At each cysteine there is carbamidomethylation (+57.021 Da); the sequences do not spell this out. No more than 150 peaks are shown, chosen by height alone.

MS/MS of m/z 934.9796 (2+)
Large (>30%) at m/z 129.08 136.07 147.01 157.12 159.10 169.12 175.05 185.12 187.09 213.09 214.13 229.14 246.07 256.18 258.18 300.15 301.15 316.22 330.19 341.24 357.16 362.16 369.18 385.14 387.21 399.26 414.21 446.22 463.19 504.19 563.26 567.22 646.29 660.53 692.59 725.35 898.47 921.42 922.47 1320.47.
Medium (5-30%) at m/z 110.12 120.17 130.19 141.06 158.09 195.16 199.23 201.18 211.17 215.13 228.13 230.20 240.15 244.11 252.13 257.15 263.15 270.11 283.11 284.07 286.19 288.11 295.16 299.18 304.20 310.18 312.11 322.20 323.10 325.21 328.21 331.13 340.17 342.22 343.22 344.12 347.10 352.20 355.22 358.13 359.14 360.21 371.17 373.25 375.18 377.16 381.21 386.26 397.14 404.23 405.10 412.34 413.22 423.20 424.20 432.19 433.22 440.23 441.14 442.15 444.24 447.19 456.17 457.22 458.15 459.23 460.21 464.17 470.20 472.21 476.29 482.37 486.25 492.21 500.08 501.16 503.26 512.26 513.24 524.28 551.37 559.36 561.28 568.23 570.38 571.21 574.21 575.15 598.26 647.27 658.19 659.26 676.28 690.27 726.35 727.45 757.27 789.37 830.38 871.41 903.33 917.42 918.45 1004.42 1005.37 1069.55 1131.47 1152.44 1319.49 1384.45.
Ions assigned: y1 147.01; y2 246.07; y3 347.10; y4 404.23; y5 567.22; y7 725.35; y9 921.42; y13++ 692.59; b2 157.12; b3 256.18; b4 385.14; b5 486.25; a2 129.08; a5 458.15; a3 or y2-H2O 228.13; immonium F 120.17; immonium Y 136.07; y7 iso1 726.35
Putative IDs:
- GVVETPAFM(+15.99)PVGTYGTVK | 0.99
Modified residues: oxidation on M9
Precursor mass error: +3.0 ppm
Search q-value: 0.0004
Precursor neutral mass: 1867.945 Da

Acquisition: Sample organism: Salmonella phage SPN3US. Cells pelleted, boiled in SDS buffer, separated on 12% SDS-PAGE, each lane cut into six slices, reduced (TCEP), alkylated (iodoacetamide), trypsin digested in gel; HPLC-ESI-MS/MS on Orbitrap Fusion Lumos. Experimental condition: material: cells; medium: M9CA medium with glucose. Digestion was done with trypsin. The measurements were made on Orbitrap Fusion Lumos. Fragment m/z values are accurate only to about 0.5.